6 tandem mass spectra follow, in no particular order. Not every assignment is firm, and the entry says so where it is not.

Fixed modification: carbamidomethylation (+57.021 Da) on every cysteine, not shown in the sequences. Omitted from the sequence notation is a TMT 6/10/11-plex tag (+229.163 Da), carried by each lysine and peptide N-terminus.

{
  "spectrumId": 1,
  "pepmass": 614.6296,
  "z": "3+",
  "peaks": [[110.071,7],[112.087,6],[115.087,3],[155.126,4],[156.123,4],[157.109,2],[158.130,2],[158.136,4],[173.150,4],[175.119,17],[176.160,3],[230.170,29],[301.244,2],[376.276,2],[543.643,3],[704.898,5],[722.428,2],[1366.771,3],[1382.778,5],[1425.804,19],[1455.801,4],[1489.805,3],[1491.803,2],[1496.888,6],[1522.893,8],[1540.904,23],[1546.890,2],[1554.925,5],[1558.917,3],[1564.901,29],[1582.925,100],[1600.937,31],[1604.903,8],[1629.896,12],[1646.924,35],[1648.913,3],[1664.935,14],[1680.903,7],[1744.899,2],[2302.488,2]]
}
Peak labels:
175.119 y1
157.109 y1-18
301.244 a1
112.087 R-17 immonium
230.170 cleaved tag
Peptide candidates: {"VTKS(+79.97)GS(+79.97)RGM(+15.99)ER": "doubtful", "VT(+79.97)KSGS(+79.97)RGM(+15.99)ER": "doubtful", "VT(+79.97)KS(+79.97)GSRGM(+15.99)ER": "doubtful"}
Too few site-determining ions to place the modification firmly.

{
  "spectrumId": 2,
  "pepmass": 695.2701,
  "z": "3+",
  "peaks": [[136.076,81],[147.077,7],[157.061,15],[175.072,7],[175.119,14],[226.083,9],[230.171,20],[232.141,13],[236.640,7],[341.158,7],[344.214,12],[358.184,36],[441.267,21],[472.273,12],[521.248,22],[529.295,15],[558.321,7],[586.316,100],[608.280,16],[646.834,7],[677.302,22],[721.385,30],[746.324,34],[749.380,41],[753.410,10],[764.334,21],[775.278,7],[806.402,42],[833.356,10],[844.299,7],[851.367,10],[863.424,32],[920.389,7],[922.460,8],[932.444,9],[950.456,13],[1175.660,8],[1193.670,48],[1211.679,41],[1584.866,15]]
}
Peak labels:
175.119 y1
232.141 y2
344.214 b1
472.273 b2
529.295 b3
586.316 b4
749.380 b5
806.402 b6
863.424 b7
950.456 b8
358.184 y4-98
521.248 y5-98
608.280 y6-98
775.278 y7-98
932.444 b8-18
558.321 a4
721.385 a5
922.460 a8
147.077 int(SS-28)
157.061 int(SS-18)
175.072 int(SS)
136.076 Y immonium
230.171 cleaved tag
Peptide candidates: {"NQGGYGGSSSSS(+79.97)SYGS(+79.97)GR": "leaning", "NQGGYGGSSSS(+79.97)SSYGS(+79.97)GR": "doubtful", "NQGGYGGSSS(+79.97)SSSYGS(+79.97)GR": "doubtful"}
Too few site-determining ions to place the modification firmly.

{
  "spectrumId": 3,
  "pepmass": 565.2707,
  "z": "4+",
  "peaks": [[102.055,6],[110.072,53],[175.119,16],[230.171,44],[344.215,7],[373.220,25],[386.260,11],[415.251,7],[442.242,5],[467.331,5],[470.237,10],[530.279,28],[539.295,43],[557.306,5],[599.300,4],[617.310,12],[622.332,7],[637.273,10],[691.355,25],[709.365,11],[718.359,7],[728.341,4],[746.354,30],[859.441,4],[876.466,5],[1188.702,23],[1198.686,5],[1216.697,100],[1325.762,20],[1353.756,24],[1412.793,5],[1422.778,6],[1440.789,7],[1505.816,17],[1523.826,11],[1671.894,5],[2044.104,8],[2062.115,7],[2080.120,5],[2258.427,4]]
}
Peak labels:
175.119 y1
373.220 y3
637.273 y5
344.215 b1
415.251 b2
530.279 b3
617.310 b4
746.354 b5
859.441 b6
1216.697 b7
1353.756 b8
1440.789 b9
442.242 y4-98
539.295 y5-98
599.300 b4-18
728.341 b5-18
1198.686 b7-18
1422.778 b9-18
1523.826 b10-98
718.359 a5
1188.702 a7
1325.762 a8
1412.793 a9
102.055 E immonium
110.072 H immonium
230.171 cleaved tag
Peptide candidates: {"NADSEIKHST(+79.97)PS(+79.97)PTR": "fairly confident", "NADSEIKHS(+79.97)TPS(+79.97)PTR": "doubtful"}
Too few site-determining ions to place the modification firmly.
Modifications: phosphorylation on T10 and phosphorylation on S12; Chemical formula: C83[13C]8H152N24[15N]2O36P2; Protein match: E3 SUMO-protein ligase RanBP2 (RANBP2, P49792); Order taken from the database: P11-S12, P13-T14

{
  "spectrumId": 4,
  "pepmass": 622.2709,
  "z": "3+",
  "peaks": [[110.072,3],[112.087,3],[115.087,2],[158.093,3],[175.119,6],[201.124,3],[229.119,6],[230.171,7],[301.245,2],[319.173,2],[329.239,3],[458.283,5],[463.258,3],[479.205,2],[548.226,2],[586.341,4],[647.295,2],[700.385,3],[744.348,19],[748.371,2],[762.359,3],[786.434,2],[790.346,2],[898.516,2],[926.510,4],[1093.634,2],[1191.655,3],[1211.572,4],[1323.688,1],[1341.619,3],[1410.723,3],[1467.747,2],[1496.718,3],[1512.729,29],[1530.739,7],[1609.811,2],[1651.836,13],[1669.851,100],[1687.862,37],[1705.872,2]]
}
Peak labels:
175.119 y1
319.173 y3
479.205 y4
329.239 b1
458.283 b2
586.341 b3
700.385 b4
158.093 y1-17
548.226 y5-98
647.295 y6-98
744.348 y7-98
463.258 b6-98^2+
301.245 a1
112.087 R-17 immonium
230.171 cleaved tag
Peptide candidates: {"VEQNS(+79.97)RPVS(+79.97)CSGR": "confident"}
Modifications: phosphorylation on S5 and phosphorylation on S9; Chemical formula: C65[13C]4H120N23[15N]O30P2S; Protein match: Actin nucleation-promoting factor WASL (WASL, O00401); Order taken from the database: S5-S9, S11-G12

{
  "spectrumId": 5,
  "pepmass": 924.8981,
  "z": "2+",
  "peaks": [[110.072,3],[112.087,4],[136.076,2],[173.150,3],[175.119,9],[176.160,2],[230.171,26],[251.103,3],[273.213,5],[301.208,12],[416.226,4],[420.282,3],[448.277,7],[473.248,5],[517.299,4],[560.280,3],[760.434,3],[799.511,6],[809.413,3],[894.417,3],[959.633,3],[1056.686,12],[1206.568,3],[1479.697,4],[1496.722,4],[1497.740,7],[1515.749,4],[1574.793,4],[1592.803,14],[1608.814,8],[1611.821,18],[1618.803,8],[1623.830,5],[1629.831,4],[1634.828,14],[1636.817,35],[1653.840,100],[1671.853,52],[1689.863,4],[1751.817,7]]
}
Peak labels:
175.119 y1
416.226 y4
473.248 y5
560.280 y6
301.208 b1
448.277 b2
517.299 b3-98
760.434 b5-98
273.213 a1
420.282 a2
112.087 R-17 immonium
136.076 Y immonium
230.171 cleaved tag
Peptide candidates: {"AFS(+79.97)SRS(+79.97)YTSGPGSR": "doubtful", "AFS(+79.97)SRSY(+79.97)TSGPGSR": "doubtful", "AFS(+79.97)SRSYT(+79.97)SGPGSR": "doubtful", "AFSS(+79.97)RS(+79.97)YTSGPGSR": "doubtful"}
Too few site-determining ions to place the modification firmly.

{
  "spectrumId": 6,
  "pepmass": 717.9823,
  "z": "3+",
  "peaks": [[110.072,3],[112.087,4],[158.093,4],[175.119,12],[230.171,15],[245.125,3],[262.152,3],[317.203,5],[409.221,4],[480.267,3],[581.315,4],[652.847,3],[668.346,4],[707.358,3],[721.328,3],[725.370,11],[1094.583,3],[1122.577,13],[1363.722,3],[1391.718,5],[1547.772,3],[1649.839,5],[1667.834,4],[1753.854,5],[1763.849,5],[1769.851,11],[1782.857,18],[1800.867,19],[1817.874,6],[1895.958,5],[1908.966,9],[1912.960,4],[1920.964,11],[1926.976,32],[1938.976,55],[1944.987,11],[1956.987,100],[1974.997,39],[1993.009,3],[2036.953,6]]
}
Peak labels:
175.119 y1
262.152 y2
409.221 y3
317.203 b1
480.267 b2
581.315 b3
668.346 b4
725.370 b5
1122.577 b9
158.093 y1-17
245.125 y2-17
707.358 b5-18
652.847 b11-98^2+
1391.718 b12-98
1094.583 a9
112.087 R-17 immonium
230.171 cleaved tag
Peptide candidates: {"SYTSGPGSRIS(+79.97)SS(+79.97)SFSR": "doubtful", "SYTSGPGSRIS(+79.97)SSS(+79.97)FSR": "doubtful", "SYTSGPGSRIS(+79.97)S(+79.97)SSFSR": "doubtful", "SYTSGPGSRISS(+79.97)S(+79.97)SFSR": "doubtful"}
Too few site-determining ions to place the modification firmly.
Protein match: Keratin, type II cytoskeletal 8 (KRT8, P05787)

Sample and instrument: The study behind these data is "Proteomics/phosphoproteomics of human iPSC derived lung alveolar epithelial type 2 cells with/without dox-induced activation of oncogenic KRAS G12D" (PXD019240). Species of origin: Homo sapiens. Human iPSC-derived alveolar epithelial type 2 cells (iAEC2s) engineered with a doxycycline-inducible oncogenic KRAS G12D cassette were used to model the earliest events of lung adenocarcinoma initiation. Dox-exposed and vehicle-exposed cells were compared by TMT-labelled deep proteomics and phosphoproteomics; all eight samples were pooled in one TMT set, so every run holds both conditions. Cleavage enzyme: trypsin. These spectra were measured on Q Exactive HF-X. Charge deconvolution was applied to those fragments whose charge was readable.